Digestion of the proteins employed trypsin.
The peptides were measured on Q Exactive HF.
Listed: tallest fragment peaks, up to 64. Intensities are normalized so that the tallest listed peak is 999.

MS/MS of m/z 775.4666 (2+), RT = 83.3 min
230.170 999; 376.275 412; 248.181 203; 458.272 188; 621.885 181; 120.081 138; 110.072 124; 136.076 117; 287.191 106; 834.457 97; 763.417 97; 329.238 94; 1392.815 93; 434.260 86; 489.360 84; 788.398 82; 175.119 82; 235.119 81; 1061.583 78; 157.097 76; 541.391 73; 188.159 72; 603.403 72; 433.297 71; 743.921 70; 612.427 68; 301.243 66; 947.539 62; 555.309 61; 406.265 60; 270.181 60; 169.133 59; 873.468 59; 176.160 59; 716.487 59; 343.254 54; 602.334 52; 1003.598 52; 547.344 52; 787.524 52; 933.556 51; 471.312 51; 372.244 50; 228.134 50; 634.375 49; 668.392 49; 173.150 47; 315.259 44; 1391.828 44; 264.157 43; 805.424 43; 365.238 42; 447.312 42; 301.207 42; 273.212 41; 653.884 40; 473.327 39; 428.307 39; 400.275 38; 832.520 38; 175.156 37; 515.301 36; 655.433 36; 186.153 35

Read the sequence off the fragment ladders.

Precursor at m/z 775.4666 and 2+, hence neutral mass 1548.919 Da.

Take water plus a proton (19.018) as the start and read the y series from the C-terminus:
y1 376.275: +357.257 = K(+229.16)
y2 489.360: +113.085 = L/I
y3 603.403: +114.043 = N
y4 716.487: +113.084 = L/I
y5 787.524: +71.037 = A
y7 1003.598: +216.074 = a gap (could be C + L/I, or D + T, or E + S, in either order)
The last y ion falls 546.33 short of MH+, which corresponds to an unassigned stretch

Start at 1.007 (a proton) and follow the b series from the N-terminus:
b1 287.191: +286.184 = G with the terminal +229.16
b2 434.260: +147.069 = F
b3 547.344: +113.084 = L/I
b4 634.375: +87.031 = S
b5 763.417: +129.042 = E
b6 834.457: +71.040 = A
b7 947.539: +113.082 = L/I
b8 1061.583: +114.044 = N
The whole peptide (MH+ - H2O) lies 470.33 above the last b ion, matching a gap (could be K(+229.16) + L/I, in either order)

The match is the peptide [TMT6plex]-GFLSEALNLK[TMT6plex]. Its calculated mass is 1548.928 Da. Telling L from I takes more than these masses.

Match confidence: 99%
What each peak is: {"Imm-F": 120.081, "intact tag": 230.170, "b1": 287.191, "y1": 376.275, "a2": 406.265, "b2": 434.260, "y2": 489.360, "b3": 547.344, "y3": 603.403, "b4": 634.375, "y4": 716.487, "b5": 763.417, "y5": 787.524, "b6": 834.457, "b7": 947.539, "y7": 1003.598, "b8": 1061.583}